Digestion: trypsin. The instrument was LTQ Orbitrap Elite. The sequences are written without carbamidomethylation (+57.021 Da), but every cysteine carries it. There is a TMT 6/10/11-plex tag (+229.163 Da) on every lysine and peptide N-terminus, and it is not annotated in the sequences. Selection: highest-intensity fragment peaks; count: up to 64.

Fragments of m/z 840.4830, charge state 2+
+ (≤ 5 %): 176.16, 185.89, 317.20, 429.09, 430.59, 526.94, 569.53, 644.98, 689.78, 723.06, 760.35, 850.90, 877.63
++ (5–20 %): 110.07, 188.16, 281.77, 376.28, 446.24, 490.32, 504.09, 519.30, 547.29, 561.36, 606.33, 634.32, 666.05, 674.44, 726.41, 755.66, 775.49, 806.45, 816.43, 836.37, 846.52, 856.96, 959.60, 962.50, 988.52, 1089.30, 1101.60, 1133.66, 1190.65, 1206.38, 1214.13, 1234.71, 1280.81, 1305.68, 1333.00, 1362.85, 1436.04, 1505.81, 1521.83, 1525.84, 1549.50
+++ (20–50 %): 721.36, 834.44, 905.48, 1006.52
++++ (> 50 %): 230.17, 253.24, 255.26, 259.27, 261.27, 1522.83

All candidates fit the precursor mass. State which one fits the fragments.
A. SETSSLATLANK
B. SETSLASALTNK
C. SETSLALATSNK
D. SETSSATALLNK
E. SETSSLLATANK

Answer: A, SETSSLATLANK. Tally of matched b and y ions: 18 for A, 11 for B, 9 for C, 11 for D and 14 for E.

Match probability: 99%
Fragment assignments:
tag ion 230.17
b1 317.20
y1 376.28
b2 446.24
y2 490.32
a3 519.30
b3 547.29
y3 561.36
a4 606.33
b4 634.32
y4 674.44
b5 721.36
y5 775.49
a6 806.45
b6-H2O 816.43
b6 834.44
y6 846.52
b7 905.48
y7 959.60
b8-H2O 988.52
b8 1006.52
b9-H2O 1101.60
y9 1133.66
b10 1190.65
y10 1234.71